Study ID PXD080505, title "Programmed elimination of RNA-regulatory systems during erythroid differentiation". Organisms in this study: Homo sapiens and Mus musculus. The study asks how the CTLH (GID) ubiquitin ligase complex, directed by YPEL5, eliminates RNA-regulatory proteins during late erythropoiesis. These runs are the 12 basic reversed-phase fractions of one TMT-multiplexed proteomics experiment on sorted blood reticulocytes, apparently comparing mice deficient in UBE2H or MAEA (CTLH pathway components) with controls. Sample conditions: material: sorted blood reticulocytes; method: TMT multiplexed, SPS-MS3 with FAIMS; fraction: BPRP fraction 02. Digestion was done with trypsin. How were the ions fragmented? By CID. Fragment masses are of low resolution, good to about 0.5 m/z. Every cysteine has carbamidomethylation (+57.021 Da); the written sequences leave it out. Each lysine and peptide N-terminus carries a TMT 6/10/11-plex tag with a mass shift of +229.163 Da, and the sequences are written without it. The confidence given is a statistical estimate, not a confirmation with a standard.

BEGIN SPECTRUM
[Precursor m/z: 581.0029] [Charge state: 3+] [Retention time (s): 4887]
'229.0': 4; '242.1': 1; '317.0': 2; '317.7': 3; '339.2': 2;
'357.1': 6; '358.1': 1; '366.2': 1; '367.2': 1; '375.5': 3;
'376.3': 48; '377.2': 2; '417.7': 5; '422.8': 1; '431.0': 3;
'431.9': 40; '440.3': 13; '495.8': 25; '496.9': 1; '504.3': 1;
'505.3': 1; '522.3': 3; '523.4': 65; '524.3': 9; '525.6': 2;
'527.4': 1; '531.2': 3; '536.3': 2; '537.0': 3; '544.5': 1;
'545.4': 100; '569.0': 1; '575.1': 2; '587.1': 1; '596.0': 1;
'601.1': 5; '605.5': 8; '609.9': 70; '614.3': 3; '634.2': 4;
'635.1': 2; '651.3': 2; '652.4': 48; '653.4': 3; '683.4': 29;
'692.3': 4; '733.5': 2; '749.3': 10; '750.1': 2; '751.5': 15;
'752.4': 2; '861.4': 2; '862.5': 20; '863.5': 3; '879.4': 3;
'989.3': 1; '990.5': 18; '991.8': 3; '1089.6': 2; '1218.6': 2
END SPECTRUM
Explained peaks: 376.3 [y1 +K]; 523.4 [y2 +F]; 652.4 [y3 +E]; 751.5 [y4 +V]; 879.4 [y5 +Q]; 440.3 [y5^2+]; 605.5 [b3 +DFL]; 692.3 [b4 +S]; 749.3 [b5 +G]; 375.5 [b5^2+]; 862.5 [b6 +I]; 431.9 [b6^2+]; 990.5 [b7 +Q]; 495.8 [b7^2+]; 1089.6 [b8 +V]; 545.4 [b8^2+]; 609.9 [b9^2+ +E]; 683.4 [b10^2+ +F]; 733.5 [y4-18]; 377.2 [y1 isotope]; 524.3 [y2 isotope]; 653.4 [y3 isotope]; 752.4 [y4 isotope]; 863.5 [b6 isotope]
Top hit: DFLSGIQVEFK, 0.99
Modified residues: only the fixed ones | Elemental formula: C76[13C]8H131N15[15N]2O22 | Monoisotopic mass: 1739.9864 Da | Precursor mass error: +0.3 ppm | Intensity explained: 87% | Backbone bonds with an ion: 8 of 10 | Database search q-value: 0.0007 | Protein's organism: Mus musculus